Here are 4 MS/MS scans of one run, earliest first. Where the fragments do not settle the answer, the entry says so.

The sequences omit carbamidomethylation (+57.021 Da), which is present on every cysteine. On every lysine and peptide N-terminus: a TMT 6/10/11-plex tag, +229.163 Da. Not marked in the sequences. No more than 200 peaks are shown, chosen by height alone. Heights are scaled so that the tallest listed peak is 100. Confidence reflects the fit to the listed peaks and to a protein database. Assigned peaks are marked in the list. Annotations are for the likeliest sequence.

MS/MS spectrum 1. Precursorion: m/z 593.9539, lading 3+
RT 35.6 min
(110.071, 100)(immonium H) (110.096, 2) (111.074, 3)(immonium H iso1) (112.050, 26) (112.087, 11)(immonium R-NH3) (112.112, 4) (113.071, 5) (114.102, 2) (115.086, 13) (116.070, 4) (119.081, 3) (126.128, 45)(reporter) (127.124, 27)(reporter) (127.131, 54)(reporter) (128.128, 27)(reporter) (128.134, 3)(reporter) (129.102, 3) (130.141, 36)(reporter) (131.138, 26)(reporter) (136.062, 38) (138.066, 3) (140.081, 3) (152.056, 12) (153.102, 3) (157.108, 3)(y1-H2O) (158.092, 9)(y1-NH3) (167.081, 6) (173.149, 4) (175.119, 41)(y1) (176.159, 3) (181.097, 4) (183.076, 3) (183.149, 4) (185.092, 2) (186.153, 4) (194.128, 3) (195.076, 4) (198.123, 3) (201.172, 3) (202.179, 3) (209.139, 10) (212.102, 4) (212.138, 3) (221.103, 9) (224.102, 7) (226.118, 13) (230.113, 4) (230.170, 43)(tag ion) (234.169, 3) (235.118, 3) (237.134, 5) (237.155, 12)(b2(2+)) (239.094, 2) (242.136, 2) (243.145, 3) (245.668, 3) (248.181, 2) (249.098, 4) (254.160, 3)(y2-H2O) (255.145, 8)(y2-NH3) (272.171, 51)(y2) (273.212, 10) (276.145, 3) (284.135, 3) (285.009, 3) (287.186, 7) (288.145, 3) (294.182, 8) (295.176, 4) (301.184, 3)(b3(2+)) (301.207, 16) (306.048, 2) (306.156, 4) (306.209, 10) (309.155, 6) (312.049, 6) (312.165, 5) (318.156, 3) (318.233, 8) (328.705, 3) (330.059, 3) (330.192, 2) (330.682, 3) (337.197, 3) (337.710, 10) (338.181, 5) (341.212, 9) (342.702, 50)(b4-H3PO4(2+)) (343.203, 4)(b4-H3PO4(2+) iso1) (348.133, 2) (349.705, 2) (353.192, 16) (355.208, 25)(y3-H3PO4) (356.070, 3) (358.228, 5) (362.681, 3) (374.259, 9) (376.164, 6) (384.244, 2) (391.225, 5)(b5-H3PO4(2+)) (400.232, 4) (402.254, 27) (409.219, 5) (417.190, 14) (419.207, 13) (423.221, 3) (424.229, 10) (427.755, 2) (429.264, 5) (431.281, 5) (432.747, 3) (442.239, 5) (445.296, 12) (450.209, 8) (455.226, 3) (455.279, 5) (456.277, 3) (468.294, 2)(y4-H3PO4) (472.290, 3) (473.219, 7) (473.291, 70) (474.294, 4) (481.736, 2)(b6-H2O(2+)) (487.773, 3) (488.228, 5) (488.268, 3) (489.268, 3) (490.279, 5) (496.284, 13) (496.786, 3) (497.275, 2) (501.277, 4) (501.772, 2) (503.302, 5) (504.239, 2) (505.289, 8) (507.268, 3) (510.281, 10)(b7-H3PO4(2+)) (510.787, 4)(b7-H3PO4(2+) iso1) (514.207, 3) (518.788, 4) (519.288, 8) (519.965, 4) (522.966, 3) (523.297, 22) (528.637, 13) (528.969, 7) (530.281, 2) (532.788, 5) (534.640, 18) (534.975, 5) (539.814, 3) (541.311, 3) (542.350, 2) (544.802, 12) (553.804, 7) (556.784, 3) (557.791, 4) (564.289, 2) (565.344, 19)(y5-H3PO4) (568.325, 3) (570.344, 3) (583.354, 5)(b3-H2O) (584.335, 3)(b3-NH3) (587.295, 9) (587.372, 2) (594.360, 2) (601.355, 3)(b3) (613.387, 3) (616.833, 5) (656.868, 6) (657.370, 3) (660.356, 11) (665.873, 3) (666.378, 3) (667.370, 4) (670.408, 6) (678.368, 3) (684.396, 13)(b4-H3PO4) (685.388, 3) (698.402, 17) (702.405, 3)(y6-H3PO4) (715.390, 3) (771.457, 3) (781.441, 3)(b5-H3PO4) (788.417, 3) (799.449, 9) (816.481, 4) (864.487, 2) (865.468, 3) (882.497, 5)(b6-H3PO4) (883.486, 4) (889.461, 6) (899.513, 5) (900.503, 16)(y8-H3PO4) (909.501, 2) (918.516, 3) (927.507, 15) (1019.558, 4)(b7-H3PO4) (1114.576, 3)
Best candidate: SRQT[+79.9663]PTHPLT[+79.9663]PR
How sure: 55%
Lower-ranked matches: S[+79.9663]RQTPTHPLT[+79.9663]PR, 40%
Localization is not certain.
Observed mass: 1778.840 Da

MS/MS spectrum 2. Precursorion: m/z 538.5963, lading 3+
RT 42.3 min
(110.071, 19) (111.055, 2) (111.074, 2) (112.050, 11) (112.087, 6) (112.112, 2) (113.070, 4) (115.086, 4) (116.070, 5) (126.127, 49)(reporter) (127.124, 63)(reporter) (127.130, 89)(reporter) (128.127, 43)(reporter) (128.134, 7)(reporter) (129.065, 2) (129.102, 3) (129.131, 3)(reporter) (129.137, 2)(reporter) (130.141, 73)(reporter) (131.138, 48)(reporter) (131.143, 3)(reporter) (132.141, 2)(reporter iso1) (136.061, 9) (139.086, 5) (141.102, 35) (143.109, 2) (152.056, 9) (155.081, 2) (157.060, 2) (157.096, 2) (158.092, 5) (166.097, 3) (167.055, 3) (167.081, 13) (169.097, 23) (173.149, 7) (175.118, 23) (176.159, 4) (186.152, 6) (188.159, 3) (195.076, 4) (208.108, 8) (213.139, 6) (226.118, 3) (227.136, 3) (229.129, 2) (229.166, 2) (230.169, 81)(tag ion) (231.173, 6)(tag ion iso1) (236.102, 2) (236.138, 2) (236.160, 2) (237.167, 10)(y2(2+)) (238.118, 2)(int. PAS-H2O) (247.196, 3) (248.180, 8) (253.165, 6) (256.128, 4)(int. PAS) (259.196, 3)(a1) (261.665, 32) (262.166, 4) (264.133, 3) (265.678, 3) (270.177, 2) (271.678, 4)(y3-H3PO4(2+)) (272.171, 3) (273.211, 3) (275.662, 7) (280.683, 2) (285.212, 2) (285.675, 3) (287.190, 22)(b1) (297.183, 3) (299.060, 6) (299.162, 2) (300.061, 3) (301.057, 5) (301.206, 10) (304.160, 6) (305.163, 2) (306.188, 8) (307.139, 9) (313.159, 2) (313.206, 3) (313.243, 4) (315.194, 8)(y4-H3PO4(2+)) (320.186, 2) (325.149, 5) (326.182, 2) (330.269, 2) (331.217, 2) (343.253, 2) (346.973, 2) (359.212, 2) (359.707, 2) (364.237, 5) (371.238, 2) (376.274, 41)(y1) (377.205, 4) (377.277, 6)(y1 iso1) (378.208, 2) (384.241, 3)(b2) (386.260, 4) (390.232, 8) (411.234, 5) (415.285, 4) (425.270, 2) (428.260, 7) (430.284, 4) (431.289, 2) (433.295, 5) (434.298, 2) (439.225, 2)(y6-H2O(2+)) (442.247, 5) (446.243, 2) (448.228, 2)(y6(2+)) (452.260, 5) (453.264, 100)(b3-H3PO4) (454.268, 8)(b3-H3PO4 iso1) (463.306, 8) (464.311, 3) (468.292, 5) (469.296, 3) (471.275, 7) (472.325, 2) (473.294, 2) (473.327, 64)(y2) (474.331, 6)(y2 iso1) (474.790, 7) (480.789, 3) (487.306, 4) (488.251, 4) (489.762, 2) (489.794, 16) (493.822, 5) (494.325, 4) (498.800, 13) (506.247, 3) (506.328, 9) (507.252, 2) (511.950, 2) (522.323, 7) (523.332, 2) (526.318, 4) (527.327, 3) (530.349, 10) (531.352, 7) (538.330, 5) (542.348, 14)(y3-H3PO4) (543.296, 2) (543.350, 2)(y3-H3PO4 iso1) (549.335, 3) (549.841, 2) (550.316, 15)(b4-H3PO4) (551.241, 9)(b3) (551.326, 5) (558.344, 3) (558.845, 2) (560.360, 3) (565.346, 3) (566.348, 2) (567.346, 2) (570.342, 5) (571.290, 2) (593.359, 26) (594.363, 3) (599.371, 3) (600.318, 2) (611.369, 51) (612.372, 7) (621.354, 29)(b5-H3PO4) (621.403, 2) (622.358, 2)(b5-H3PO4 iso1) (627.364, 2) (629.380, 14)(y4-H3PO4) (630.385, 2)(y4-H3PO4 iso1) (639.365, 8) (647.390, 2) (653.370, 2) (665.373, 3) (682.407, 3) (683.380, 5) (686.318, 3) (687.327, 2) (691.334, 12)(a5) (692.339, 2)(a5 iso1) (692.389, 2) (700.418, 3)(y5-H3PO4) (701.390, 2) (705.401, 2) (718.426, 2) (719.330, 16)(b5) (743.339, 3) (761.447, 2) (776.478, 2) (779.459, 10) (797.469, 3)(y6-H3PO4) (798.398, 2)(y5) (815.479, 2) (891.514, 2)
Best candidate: GPS[+79.9663]PAPASS[+79.9663]PK
How sure: 90%
Lower-ranked matches: GPS[+79.9663]PAPAS[+79.9663]SPK, 10%
Localization is not certain.
Elemental formula: C59[13C]8H112N14[15N]2O25P2
Theoretical neutral mass: 1612.7669 Da
Precursor mass error: +0.1 ppm
Share of listed intensity explained: 52%
Observed mass: 1612.767 Da
Order taken from the database: P4-A5, A7-S9

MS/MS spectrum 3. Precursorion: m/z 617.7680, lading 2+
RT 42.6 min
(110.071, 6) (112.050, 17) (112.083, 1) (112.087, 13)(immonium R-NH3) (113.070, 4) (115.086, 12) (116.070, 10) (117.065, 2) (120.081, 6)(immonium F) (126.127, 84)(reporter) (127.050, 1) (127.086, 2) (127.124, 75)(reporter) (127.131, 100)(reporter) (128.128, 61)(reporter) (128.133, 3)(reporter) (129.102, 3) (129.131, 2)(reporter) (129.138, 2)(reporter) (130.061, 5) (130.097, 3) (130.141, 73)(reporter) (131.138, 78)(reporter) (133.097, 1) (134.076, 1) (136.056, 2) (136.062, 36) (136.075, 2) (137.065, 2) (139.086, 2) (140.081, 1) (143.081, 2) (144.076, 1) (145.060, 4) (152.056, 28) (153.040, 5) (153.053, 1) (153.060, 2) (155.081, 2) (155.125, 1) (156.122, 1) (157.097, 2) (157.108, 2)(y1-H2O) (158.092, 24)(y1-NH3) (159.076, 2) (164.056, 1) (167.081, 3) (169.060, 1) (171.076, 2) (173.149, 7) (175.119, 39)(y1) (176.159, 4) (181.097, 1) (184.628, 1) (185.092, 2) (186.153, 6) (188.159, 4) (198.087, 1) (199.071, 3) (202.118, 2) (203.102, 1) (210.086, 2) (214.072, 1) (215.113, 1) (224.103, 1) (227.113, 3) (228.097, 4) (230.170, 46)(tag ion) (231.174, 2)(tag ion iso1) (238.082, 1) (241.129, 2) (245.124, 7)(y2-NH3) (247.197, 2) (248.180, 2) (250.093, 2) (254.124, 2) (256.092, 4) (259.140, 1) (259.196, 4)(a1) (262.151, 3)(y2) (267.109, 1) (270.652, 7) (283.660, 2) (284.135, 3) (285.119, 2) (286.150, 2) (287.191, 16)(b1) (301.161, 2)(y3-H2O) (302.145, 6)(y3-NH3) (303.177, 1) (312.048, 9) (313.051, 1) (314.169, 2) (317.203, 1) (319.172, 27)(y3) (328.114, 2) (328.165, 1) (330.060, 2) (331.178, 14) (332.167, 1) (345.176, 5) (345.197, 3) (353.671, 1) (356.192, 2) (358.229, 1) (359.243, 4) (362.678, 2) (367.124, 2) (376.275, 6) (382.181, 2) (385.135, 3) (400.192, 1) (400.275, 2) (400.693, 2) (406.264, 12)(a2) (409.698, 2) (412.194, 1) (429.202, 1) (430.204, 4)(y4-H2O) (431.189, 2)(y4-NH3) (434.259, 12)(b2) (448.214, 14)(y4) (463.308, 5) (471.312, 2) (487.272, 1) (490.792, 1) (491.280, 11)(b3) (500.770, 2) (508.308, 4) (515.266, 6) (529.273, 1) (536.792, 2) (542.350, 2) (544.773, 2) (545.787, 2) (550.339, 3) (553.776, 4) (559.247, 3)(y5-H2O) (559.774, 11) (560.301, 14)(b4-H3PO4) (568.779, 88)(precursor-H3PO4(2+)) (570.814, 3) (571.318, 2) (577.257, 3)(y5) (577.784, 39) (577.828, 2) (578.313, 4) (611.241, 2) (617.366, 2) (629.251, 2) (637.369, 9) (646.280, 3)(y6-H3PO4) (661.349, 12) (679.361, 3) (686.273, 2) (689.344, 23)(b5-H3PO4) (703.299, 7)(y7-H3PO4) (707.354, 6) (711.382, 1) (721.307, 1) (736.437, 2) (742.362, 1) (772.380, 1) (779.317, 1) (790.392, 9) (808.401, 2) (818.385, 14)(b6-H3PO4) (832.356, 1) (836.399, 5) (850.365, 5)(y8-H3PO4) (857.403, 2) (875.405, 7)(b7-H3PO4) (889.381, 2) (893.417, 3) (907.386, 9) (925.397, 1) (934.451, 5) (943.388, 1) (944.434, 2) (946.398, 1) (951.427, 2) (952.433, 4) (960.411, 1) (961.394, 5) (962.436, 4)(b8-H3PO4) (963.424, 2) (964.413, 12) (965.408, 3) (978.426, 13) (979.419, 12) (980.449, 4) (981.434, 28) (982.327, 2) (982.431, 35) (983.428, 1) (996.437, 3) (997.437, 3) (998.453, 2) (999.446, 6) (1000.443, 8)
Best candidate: GFGS[+79.9663]EEGSR
How sure: 99%
Elemental formula: C45[13C]4H77N13[15N]O21P
Theoretical neutral mass: 1233.5230 Da
Precursor mass error: -1.2 ppm
Share of listed intensity explained: 58%
Observed mass: 1233.521 Da
Order taken from the database: none

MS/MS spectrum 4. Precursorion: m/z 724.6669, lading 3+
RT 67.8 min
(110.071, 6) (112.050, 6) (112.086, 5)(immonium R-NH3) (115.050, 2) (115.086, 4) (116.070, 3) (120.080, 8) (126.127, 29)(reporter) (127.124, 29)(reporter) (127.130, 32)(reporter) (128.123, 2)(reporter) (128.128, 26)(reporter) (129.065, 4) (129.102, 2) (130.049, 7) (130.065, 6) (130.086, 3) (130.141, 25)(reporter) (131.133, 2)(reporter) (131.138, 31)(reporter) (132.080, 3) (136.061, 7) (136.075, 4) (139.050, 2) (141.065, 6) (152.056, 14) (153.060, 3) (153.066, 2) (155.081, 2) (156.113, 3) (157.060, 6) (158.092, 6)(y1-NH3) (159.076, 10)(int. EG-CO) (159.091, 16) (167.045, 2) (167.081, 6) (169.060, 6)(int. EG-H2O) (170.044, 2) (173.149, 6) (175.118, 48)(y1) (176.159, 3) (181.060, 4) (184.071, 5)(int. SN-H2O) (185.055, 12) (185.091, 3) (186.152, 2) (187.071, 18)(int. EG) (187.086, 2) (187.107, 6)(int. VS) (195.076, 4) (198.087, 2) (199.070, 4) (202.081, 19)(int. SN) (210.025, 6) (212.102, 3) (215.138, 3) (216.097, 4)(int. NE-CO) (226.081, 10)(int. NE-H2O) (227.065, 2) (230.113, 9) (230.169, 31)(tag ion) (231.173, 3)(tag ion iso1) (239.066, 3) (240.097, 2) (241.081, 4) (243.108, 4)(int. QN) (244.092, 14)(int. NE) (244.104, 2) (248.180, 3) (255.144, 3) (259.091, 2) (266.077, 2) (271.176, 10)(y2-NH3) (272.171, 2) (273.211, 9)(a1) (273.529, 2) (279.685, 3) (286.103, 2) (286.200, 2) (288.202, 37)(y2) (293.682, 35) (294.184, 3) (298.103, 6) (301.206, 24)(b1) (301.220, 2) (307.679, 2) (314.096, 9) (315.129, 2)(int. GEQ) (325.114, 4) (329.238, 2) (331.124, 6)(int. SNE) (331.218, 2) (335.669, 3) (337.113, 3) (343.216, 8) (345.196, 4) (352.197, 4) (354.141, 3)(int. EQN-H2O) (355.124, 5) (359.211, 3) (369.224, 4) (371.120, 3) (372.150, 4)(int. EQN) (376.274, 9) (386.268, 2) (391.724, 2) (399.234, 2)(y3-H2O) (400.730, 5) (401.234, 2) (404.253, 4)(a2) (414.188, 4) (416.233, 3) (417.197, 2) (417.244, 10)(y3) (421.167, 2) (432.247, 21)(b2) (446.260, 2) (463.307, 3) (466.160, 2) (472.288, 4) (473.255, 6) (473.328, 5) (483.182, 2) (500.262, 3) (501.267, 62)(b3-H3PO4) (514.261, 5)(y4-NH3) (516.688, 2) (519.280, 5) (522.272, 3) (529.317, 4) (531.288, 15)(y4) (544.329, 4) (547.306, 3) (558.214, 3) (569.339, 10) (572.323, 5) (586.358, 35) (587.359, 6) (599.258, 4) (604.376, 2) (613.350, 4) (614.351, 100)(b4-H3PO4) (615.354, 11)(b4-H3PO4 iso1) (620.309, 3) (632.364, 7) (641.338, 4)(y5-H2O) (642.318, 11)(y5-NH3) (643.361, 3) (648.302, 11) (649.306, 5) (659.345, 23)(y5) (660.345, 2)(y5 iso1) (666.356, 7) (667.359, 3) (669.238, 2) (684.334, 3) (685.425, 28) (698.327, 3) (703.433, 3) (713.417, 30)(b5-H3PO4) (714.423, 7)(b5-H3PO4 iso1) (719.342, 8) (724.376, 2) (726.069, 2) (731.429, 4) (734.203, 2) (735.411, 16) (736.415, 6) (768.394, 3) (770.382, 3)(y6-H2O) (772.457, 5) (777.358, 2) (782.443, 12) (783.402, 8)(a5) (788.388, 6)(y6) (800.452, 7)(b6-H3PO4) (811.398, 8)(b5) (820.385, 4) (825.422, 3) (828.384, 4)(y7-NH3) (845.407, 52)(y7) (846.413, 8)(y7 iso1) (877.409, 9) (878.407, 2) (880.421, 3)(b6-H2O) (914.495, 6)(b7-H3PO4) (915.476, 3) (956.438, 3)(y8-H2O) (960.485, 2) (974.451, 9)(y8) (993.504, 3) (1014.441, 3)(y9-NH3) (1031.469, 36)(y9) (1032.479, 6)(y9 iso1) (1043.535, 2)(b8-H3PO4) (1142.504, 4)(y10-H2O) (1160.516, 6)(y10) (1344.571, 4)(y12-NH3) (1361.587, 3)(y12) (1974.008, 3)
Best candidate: AMS[+79.9663]LVSNEGEGEQNEIR
How sure: 75%
Lower-ranked matches: AMSLVS[+79.9663]NEGEGEQNEIR, 20%
Localization is not certain.
Observed mass: 2170.979 Da

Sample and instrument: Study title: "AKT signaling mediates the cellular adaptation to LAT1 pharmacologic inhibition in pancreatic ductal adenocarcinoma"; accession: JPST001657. This sample is of Homo sapiens origin. Digestion was done with trypsin. The spectra were recorded on Q Exactive.